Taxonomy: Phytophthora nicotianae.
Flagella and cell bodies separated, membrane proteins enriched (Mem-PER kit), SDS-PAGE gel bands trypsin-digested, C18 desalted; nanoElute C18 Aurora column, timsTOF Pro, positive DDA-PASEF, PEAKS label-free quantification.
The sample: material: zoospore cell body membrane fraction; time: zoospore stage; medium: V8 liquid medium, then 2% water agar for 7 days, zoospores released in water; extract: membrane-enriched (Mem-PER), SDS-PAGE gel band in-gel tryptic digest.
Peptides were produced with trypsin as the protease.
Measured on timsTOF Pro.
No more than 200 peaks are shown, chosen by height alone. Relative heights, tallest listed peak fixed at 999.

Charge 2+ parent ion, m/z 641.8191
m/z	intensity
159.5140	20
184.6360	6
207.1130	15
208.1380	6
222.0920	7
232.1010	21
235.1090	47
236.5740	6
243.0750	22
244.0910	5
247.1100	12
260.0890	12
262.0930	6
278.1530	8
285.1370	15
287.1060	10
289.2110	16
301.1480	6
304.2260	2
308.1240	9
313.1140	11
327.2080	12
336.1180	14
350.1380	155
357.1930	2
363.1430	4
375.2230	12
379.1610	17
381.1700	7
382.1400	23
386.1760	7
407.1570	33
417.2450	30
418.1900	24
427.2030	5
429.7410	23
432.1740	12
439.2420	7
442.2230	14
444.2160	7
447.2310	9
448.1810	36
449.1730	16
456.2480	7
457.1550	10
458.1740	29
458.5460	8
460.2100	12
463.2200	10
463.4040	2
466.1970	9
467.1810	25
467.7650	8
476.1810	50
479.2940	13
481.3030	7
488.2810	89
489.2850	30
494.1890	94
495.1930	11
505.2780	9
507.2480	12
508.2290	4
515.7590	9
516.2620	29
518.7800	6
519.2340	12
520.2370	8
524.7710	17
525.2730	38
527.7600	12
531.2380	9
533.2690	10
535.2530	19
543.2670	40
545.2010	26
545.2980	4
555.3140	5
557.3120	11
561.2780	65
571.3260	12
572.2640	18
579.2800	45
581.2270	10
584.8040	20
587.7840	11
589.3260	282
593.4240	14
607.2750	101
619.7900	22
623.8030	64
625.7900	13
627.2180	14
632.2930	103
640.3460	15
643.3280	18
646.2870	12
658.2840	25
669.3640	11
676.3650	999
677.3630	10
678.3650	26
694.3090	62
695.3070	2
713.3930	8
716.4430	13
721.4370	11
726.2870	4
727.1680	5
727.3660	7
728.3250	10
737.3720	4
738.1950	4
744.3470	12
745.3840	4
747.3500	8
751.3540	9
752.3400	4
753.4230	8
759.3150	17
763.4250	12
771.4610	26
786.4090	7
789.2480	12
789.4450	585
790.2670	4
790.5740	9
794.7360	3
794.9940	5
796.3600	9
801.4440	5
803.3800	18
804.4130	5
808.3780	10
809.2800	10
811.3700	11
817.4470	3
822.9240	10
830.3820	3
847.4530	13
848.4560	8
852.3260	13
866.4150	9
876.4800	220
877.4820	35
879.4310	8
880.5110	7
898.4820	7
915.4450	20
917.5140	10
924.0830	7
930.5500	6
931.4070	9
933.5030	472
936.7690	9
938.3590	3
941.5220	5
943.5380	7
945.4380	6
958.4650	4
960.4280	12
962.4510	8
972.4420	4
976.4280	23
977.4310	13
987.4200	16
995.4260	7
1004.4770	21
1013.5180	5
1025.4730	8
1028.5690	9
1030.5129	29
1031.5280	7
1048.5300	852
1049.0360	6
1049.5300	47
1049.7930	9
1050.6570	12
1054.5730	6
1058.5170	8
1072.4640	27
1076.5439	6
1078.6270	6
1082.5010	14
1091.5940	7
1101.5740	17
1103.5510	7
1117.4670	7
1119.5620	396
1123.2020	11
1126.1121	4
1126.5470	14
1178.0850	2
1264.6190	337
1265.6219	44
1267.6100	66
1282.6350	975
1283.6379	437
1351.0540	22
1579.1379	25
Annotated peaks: y6 (676.3650) | parent (1282.6350) | y10 (1048.5300) | y7 (789.4450) | y9 (933.5030) | parent 13C (1283.6379) | y11 (1119.5620) | y5 (589.3260) | y8 (876.4800) | b3 (350.1380) | b6 (607.2750) | b5 (494.1890) | y4 (488.2810) | b7 (694.3090) | b5-H2O (476.1810) | y10 13C (1049.5300) | b2 (235.1090) | a6 (579.2800) | y8 13C (877.4820) | b4 (407.1570) | y4 13C (489.2850) | y3 (417.2450) | y10-H2O (1030.5129) | y10-NH3++ (516.2620) | y8-H2O++ (429.7410) | y11-H2O (1101.5740) | a4 (379.1610) | y10++ (524.7710) | a2 (207.1130) | int DGS (260.0890) | y5-H2O (571.3260) | b5 13C (495.1930) | y6 13C (677.3630) | a5 (466.1970) | y10-H2O++ (515.7590) | b10 (995.4260) | int ADG (244.0910) | b7 13C (695.3070)
Peptide: YADGSISTAELR
ID confidence: secure, 99%
Modifications: none; Calculated monoisotopic mass: 1281.6201 Da; Precursor error: +2.8 ppm; Bonds covered: 10 of 11; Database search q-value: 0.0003; Neutral mass: 1281.624 Da; Residues whose order the peaks leave open: L11-R12